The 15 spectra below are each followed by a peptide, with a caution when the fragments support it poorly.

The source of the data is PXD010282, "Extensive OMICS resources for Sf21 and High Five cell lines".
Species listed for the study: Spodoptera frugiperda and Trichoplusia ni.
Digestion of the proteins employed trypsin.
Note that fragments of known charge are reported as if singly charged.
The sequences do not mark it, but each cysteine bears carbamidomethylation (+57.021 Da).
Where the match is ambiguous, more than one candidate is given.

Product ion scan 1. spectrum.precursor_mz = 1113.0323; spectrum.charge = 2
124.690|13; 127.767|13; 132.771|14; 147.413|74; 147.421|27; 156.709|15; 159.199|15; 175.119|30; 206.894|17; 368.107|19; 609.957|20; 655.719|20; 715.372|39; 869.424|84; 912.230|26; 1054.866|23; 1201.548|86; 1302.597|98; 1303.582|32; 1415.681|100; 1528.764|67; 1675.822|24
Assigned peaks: y1 = 175.119; y6 = 715.372; y10 = 1201.548; y11 = 1302.597; y12 = 1415.681; y13 = 1528.764; y14 = 1675.822
Possible identities:
1. MGLM[Oxidation]TFLLTEENNPTNLDR - 65%
2. M[Oxidation]GLMTFLLTEENNPTNLDR - 25%

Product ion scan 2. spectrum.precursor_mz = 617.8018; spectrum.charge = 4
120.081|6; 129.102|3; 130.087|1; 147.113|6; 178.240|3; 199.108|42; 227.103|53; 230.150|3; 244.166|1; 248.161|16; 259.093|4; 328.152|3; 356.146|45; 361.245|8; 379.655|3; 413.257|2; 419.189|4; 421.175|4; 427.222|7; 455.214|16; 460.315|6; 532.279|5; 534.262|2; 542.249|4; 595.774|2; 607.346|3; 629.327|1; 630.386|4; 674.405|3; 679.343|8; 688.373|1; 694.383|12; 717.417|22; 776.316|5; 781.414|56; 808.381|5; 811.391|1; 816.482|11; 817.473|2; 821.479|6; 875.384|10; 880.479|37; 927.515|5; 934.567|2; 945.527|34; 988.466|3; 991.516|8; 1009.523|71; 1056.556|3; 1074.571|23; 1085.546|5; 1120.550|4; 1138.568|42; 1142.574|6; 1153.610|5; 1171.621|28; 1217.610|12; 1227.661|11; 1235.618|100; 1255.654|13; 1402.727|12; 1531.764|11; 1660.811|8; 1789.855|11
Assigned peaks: y3 = 419.189; y4 = 532.279; y5 = 679.343; y6 = 808.381; b9 = 1085.546; b10 = 1142.574; b11 = 1255.654; b12 = 1402.727; b13 = 1531.764; b14 = 1660.811; b15 = 1789.855; a11 = 1227.661; immonium F = 120.081
Possible identities:
1. RQLPFRGDDGIFEEEFIEDR - 90%
Theoretical neutral mass: 2467.1768 Da; Bond coverage: 9 of 19; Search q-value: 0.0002

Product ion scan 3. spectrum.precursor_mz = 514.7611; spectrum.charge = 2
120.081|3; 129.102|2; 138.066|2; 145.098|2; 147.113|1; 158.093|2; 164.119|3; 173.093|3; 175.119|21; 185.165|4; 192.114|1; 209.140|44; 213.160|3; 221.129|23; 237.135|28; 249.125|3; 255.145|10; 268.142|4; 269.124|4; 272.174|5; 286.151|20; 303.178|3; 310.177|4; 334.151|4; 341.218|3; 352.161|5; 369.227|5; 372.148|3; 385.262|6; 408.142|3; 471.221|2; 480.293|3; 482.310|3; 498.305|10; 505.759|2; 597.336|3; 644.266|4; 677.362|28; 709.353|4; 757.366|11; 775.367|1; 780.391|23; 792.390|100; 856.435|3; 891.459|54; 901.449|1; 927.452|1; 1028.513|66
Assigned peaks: y1 = 175.119; y2 = 272.174; y3 = 385.262; y5 = 677.362; y6 = 792.390; y7 = 891.459; b2 = 237.135; b3 = 352.161; b5 = 644.266; y1-NH3 = 158.093; y2-NH3 = 255.145; y6-NH3 = 775.367; b3-H2O = 334.151; a2 = 209.140; parent-H2O^2 = 505.759; parent = 1028.513; DYE internal = 408.142
Possible identities:
1. HVDYELPR - 99%
Theoretical neutral mass: 1027.5087 Da; Bond coverage: 6 of 7; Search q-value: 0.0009

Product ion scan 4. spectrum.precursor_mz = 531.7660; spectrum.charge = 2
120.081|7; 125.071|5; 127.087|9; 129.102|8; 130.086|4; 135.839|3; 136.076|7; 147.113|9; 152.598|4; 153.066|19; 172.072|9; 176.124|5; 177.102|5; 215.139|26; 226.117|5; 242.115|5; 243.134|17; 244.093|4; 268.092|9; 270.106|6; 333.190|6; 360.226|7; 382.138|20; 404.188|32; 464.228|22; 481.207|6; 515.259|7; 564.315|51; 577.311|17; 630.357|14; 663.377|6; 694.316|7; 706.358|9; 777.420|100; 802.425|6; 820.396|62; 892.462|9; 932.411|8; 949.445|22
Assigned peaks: y3 = 333.190; y4 = 464.228; y5 = 577.311; y6 = 706.358; y7 = 820.396; y8 = 949.445; b2 = 243.134; y8-NH3 = 932.411; a2 = 215.139
Possible identities:
1. LENELMTGR - 99%
Theoretical neutral mass: 1061.5175 Da; Bond coverage: 6 of 8; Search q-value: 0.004

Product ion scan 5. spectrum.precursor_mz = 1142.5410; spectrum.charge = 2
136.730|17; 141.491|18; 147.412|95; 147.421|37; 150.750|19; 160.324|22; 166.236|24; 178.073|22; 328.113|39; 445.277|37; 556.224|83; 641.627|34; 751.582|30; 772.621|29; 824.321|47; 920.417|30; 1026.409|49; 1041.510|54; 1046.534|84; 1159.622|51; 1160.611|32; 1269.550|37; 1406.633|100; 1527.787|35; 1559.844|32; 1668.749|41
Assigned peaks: y4 = 445.277; y9 = 1046.534; y10 = 1159.622; y18^2 = 1041.510; b9 = 1026.409; b16^2 = 920.417
Possible identities:
1. MAPDDLDMHVIYDVSHNIAK - 90%
Theoretical neutral mass: 2283.0664 Da; Bond coverage: 5 of 19; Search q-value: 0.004

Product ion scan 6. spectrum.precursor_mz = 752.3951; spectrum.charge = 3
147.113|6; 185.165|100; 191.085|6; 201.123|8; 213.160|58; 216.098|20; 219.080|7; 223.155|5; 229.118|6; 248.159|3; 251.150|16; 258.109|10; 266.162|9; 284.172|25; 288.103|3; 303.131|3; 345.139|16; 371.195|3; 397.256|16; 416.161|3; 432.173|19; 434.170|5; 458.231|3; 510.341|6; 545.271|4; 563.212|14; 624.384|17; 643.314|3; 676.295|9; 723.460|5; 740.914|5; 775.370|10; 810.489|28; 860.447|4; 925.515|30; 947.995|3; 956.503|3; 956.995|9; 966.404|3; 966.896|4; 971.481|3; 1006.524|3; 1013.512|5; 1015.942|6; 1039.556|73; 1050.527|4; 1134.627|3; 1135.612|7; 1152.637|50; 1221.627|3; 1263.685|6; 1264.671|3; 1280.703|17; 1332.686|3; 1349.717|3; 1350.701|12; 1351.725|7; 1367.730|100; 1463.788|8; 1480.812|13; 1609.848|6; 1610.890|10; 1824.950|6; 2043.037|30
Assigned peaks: y1 = 147.113; y2 = 284.172; y3 = 397.256; y4 = 510.341; y5 = 624.384; y6 = 723.460; y7 = 810.489; y8 = 925.515; y9 = 1039.556; y10 = 1152.637; y11 = 1280.703; y12 = 1367.730; y13 = 1480.812; y13^2 = 740.914; y14 = 1609.848; y16 = 1824.950; y17^2 = 956.503; y18 = 2043.037; b2 = 213.160; b7 = 775.370; y2-H2O = 266.162; y10-H2O = 1134.627; y10-NH3 = 1135.612; y11-NH3 = 1263.685; y12-H2O = 1349.717; y12-NH3 = 1350.701; y13-NH3 = 1463.788; y15-H2O^2 = 860.447; y17-NH3^2 = 947.995; y18-NH3^2 = 1013.512; a2 = 185.165; MS-CO internal = 191.085; IS internal = 201.123; SQ internal = 216.098; MS internal = 219.080; LH-CO internal = 223.155; LH internal = 251.150; QE internal = 258.109; SSQ internal = 303.131; SQE internal = 345.139; QEI internal = 371.195; SSQE internal = 432.173; MSSQ internal = 434.170
Possible identities:
1. LVMSSQEISQLNDSVNILHK - 99%
Theoretical neutral mass: 2254.1627 Da; Bond coverage: 17 of 19; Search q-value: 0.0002

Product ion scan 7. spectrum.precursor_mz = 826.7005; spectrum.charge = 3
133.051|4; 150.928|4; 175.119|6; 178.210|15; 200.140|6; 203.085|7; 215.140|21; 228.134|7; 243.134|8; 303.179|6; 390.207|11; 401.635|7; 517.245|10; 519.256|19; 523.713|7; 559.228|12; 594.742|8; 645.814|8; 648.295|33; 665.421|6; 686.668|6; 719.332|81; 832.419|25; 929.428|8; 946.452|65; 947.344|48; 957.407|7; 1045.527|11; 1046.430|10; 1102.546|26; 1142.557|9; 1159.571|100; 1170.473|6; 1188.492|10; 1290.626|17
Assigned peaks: y1 = 175.119; y2 = 303.179; y3 = 390.207; y4 = 519.256; y5 = 648.295; y6 = 719.332; y7 = 832.419; y8 = 946.452; y9 = 1045.527; y10 = 1102.546; y11 = 1159.571; y12 = 1290.626; y12^2 = 645.814; b2 = 203.085; b9 = 947.344; b10 = 1046.430; b12 = 1188.492; y8-NH3 = 929.428; y11-NH3 = 1142.557; b12-H2O = 1170.473; IN-CO internal = 200.140; IN internal = 228.134
Possible identities:
1. MAGDDDINDVAAMGGVNLAEESQR - 99%
Theoretical neutral mass: 2477.0799 Da; Bond coverage: 15 of 23; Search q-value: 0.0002

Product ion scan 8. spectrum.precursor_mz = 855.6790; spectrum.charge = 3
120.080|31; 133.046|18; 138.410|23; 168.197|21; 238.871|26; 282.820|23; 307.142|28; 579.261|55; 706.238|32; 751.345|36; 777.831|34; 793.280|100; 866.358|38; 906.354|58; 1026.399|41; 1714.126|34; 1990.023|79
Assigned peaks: y2 = 307.142; y5 = 579.261; y7 = 751.345; y8 = 866.358; y9 = 1026.399; b5 = 706.238; b6 = 793.280; b7 = 906.354; immonium F = 120.080
Possible identities:
1. RCDCNSIGSLDNFCDATSGQCK - 90%
Theoretical neutral mass: 2564.0148 Da; Bond coverage: 8 of 21; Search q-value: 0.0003

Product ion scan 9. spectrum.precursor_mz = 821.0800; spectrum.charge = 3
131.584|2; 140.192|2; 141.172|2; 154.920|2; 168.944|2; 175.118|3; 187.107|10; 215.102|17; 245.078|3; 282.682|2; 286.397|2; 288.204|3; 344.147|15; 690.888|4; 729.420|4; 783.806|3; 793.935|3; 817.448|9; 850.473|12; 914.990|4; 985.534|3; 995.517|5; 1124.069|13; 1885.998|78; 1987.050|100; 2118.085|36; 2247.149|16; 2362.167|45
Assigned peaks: y1 = 175.118; y8 = 817.448; y13^2 = 729.420; y14^2 = 793.935; y15^2 = 850.473; y16^2 = 914.990; y17 = 1885.998; y18 = 1987.050; y19 = 2118.085; y20 = 2247.149; y20^2 = 1124.069; y21 = 2362.167; b2 = 215.102; b3 = 344.147; a2 = 187.107; DE internal = 245.078
Possible identities:
1. VDEMTGELEILREEVANLSSAR - 99%
Theoretical neutral mass: 2460.2166 Da; Bond coverage: 11 of 21; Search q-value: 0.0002

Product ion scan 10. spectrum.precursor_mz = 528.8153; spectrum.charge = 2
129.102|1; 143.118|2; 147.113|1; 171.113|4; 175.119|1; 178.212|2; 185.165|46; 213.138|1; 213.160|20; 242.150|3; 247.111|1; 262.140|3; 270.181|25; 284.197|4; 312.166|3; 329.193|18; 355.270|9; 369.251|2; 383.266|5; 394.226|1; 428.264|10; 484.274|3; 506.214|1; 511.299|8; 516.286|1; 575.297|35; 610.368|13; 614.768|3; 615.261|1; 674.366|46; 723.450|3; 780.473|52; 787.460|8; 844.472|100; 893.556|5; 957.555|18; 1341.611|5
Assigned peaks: y1 = 175.119; y3 = 329.193; y4 = 428.264; y5 = 575.297; y6 = 674.366; y7^2 = 394.226; y8 = 844.472; y9 = 957.555; b2 = 213.160; b3 = 270.181; b4 = 383.266; y3-NH3 = 312.166; y5-CH4SO = 511.299; y6-CH4SO = 610.368; y7-CH4SO = 723.450; y8-CH4SO = 780.473; y9-CH4SO = 893.556; a2 = 185.165; a4 = 355.270; LG-CO internal = 143.118; LG internal = 171.113; VM[Oxidation] internal = 247.111; LGL internal = 284.197
Possible identities:
1. VLGLVM[Oxidation]VPGR - 99%
Theoretical neutral mass: 1055.6161 Da; Bond coverage: 8 of 9; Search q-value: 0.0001

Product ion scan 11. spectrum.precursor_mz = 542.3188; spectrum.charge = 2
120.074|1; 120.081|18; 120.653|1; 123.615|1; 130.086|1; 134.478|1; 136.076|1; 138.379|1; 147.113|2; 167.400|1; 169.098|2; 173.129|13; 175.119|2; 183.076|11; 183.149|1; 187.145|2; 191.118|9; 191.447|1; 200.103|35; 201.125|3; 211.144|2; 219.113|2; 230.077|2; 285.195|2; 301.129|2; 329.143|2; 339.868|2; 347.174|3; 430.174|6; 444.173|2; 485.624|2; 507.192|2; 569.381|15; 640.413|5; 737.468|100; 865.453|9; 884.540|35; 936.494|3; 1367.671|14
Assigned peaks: y1 = 175.119; y5 = 569.381; y5^2 = 285.195; y6 = 640.413; y7 = 737.468; y8 = 884.540; b2 = 200.103; b3 = 347.174; b2-NH3 = 183.076; PA internal = 169.098; PL-CO internal = 183.149; PL internal = 211.144; immonium F = 120.081
Possible identities:
1. AQFPAPLLAR - 99%
Theoretical neutral mass: 1082.6237 Da; Bond coverage: 5 of 9; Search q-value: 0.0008

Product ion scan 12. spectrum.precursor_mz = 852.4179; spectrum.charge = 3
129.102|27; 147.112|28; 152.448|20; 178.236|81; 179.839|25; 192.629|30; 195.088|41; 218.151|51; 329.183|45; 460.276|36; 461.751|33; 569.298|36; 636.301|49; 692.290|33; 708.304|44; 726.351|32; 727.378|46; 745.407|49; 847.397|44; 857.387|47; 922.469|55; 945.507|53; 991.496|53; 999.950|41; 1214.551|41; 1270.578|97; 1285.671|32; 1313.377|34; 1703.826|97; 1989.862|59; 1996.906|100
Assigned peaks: y1 = 147.112; y2 = 218.151; y4 = 460.276; y7 = 745.407; y9 = 945.507; y12 = 1285.671; b2 = 195.088; b8^2 = 461.751; b11 = 1270.578; b18 = 1996.906; y1-H2O = 129.102; y3-H2O = 329.183; b15-H2O^2 = 847.397
Possible identities:
1. HGFIRDPVCMGPENTVADVLEAK - 90%
Theoretical neutral mass: 2554.2308 Da; Bond coverage: 9 of 22; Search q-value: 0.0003

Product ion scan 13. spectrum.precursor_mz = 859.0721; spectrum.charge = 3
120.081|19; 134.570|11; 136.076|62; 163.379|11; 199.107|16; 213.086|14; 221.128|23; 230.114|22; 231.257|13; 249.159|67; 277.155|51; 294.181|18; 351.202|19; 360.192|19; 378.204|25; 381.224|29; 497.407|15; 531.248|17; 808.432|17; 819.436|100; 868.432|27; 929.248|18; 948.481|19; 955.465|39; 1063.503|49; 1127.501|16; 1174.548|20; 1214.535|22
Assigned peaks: y3 = 381.224; y7 = 868.432; y8 = 955.465; y10 = 1127.501; y11 = 1214.535; immonium F = 120.081
Possible identities:
1. LSGEQIETAVVSM[Oxidation]SGDSPDFQPHK - 60%

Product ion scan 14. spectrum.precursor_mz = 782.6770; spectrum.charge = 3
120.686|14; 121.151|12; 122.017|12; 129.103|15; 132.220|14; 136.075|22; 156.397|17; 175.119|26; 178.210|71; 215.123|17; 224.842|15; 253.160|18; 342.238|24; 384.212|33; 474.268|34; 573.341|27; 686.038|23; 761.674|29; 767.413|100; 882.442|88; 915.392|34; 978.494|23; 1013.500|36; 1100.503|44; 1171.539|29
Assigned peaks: y1 = 175.119; y4 = 474.268; y5 = 573.341; y7 = 767.413; y7^2 = 384.212; y8 = 882.442; y9 = 1013.500; y10 = 1100.503; y11 = 1171.539; b8 = 915.392
Possible identities:
1. TDEM[Oxidation]HTALMEASMDGHVEVAR - 85%
Theoretical neutral mass: 2345.0086 Da; Bond coverage: 9 of 20; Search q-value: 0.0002

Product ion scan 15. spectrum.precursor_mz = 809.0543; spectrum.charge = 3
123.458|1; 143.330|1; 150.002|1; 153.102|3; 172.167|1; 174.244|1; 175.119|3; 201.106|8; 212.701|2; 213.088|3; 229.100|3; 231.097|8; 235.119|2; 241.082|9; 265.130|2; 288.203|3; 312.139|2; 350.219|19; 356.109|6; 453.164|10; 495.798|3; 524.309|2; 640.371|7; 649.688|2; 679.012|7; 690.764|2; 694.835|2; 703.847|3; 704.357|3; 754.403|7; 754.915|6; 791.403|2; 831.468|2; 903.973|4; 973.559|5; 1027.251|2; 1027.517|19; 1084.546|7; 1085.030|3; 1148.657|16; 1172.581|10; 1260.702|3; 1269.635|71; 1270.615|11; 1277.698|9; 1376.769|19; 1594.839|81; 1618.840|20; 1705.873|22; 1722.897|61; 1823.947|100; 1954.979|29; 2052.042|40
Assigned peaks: y1 = 175.119; y6 = 640.371; y9^2 = 495.798; y10^2 = 524.309; y11 = 1148.657; y12 = 1277.698; y13 = 1376.769; y14^2 = 754.403; y15 = 1594.839; y16 = 1722.897; y17 = 1823.947; y18 = 1954.979; y19 = 2052.042; y9-NH3 = 973.559; y16-NH3 = 1705.873; y17-NH3^2 = 903.973; b2-H2O = 241.082; b3-H2O = 356.109; b4-H2O = 453.164; a2 = 231.097; PM-CO internal = 201.106; DP internal = 213.088; PM internal = 229.100
Possible identities:
1. EEDPMTQSMVETGPPRPAPLSR - 99%
Theoretical neutral mass: 2424.1413 Da; Bond coverage: 13 of 21; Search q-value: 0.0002